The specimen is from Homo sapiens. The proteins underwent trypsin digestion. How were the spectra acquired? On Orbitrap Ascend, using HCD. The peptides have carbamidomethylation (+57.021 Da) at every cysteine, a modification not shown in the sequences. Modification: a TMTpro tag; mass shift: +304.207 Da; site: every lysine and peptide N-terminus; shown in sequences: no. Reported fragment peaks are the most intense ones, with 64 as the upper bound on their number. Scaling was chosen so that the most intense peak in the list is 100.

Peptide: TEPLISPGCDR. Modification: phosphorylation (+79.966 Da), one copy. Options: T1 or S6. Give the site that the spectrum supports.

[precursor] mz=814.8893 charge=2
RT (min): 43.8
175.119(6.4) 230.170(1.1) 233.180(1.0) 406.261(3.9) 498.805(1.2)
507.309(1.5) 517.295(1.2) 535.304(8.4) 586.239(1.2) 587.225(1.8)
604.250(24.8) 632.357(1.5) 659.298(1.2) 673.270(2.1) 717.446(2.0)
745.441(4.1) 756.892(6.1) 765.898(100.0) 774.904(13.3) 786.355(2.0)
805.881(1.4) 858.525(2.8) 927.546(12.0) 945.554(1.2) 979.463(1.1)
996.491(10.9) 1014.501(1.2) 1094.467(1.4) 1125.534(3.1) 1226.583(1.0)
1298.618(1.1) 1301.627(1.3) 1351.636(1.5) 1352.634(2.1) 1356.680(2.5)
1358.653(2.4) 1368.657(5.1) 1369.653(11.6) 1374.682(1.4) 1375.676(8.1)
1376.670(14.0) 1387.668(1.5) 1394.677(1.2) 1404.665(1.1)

The modification sits at S6, so the peptide is TEPLIS[Phospho]PGCDR. For b1 at 406.261, b2 at 535.304 and b4 at 745.441, S6 gives a match and placement on T1 gives none.

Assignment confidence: 0.99
Matched peaks:
y1 175.12
b1 406.26
a2 507.31
b2-H2O 517.30
b2 535.30
y5-H2O 586.24
y5-NH3 587.23
y5 604.25
b3 632.36
y6-H3PO4 673.27
a4 717.45
b4 745.44
prec-H3PO4^2 765.90
y7-H3PO4 786.36
prec-H2O^2 805.88
b5 858.53
b6-H3PO4 927.55
y9-H3PO4 996.49
y9 1094.47
y10-H3PO4 1125.53
b10-H3PO4 1356.68